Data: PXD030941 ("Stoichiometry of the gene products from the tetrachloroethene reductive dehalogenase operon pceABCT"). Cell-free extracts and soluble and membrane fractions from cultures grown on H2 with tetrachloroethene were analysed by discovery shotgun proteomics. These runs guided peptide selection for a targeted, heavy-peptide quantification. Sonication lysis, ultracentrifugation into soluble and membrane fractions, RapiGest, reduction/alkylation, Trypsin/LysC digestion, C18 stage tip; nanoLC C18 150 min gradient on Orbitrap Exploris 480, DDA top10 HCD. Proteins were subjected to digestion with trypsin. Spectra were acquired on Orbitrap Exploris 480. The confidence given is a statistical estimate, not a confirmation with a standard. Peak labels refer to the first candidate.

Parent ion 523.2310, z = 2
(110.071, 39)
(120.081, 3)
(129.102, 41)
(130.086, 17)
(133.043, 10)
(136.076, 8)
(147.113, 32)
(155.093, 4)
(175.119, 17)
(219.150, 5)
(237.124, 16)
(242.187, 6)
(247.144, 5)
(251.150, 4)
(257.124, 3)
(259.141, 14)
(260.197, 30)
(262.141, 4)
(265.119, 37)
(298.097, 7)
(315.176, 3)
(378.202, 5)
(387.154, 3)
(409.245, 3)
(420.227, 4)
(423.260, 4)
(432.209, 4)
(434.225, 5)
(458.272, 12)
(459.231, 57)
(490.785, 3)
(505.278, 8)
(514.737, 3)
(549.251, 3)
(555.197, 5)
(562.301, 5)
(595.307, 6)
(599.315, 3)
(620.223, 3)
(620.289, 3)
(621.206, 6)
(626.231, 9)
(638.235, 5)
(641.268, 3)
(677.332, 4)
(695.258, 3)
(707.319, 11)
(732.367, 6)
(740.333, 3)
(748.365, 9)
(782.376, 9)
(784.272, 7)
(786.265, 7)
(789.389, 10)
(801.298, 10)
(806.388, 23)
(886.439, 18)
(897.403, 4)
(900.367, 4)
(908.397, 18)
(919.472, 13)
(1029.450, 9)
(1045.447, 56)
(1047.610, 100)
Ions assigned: 147.113 is y1+ +K | 260.197 is y2+ +L | 420.227 is y3+ +C[+57.0215] | 562.301 is y5+ +AA | 677.332 is y6+ +D | 748.365 is y7+ +A | 908.397 is y8+ +C[+57.0215] | 298.097 is b2+ +HC[+57.0215] | 555.197 is b5+ +ADA | 626.231 is b6+ +A | 786.265 is b7+ +C[+57.0215] | 129.102 is y1-H2O+ | 130.086 is y1-NH3+ | 242.187 is y2-H2O+ | 110.071 is imm. H | 133.043 is imm. C(cam)
Sequences that fit:
  HC[+57.0215]ADAAC[+57.0215]LK: 99%
Modified residues: carbamidomethylation on C2 and carbamidomethylation on C7 | Bond coverage: 8 of 8 | Measured neutral mass: 1044.447 Da | Peptide ends: one end was not made by the enzyme